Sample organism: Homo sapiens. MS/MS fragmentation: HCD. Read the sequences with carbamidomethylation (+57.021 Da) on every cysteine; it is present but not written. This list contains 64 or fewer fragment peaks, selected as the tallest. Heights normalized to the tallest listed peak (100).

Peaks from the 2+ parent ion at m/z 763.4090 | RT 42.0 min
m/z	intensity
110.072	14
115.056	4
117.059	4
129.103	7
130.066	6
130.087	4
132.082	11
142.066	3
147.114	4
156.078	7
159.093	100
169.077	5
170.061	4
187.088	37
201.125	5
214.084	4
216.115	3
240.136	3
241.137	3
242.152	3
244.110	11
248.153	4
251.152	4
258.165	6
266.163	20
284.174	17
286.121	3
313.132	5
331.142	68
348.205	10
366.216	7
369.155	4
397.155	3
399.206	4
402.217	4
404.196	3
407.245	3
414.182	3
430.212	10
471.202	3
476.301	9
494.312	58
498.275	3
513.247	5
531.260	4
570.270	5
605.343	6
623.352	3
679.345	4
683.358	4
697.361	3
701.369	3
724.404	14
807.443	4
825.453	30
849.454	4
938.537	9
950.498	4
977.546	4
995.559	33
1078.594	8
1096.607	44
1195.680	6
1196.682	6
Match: SGWVTGLTTEPIHK
How sure: high, 99%
Alternative assignments: nothing close
PTMs: none
Theoretical neutral mass: 1524.7936 Da
Protein match: BBSome complex member BBS7 (BBS7, Q8IWZ6)
Protein positions: 311-324
Precursor neutral mass: 1524.803 Da
Residues whose order the peaks leave open: S1-W3, P11-I12
Annotation: y1 147.114, y2 284.174, y4 494.312, y5 623.352, y6 724.404, y7 825.453, y8 938.537, y9 995.559, y10 1096.607, y11 1195.680, b3 331.142, b4 430.212, b5 531.260, b7 701.369, y1-18 129.103, y1-17 130.087, y2-18 266.163, y4-18 476.301, y5-18 605.343, y7-18 807.443, y9-18 977.546, y10-18 1078.594, b3-18 313.132, b5-18 513.247, b6-18 570.270, b7-18 683.358, a4 402.217, int VT 201.125, int GW-28 216.115, int GW 244.110, int IH 251.152, int PIH 348.205, imm H 110.072, imm W 159.093, y11 iso1 1196.682